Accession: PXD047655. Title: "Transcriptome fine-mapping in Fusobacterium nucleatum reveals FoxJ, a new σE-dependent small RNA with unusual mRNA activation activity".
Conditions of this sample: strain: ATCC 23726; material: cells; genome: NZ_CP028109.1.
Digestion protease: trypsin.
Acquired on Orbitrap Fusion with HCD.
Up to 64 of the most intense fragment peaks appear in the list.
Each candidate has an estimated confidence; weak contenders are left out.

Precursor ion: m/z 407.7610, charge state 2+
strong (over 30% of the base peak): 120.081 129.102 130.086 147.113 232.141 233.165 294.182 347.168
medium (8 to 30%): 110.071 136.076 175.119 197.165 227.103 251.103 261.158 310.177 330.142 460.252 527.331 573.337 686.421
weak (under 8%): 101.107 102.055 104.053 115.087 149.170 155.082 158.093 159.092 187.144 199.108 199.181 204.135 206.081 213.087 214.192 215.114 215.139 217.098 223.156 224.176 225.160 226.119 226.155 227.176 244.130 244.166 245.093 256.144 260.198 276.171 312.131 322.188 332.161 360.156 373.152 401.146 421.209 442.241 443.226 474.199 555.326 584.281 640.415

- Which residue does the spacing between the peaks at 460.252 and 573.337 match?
  The observed gap, 113.085, agrees with the residue mass of leucine or isoleucine (L/I), 113.084.

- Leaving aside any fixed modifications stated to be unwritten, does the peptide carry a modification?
  No, none.

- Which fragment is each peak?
  101.107 (a1); 158.093 (y1-NH3); 175.119 (y1); 214.192 (a2); 215.114 (y2-NH3); 224.176 (b2-H2O); 225.160 (b2-NH3); 232.141 (y2); 330.142 (y3-NH3); 347.168 (y3); 442.241 (y4-H2O); 443.226 (y4-NH3); 460.252 (y4); 555.326 (y5-H2O); 573.337 (y5); 686.421 (y6)

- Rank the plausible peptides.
  KLILDGR
ID confidence: 0.99
Could also be: none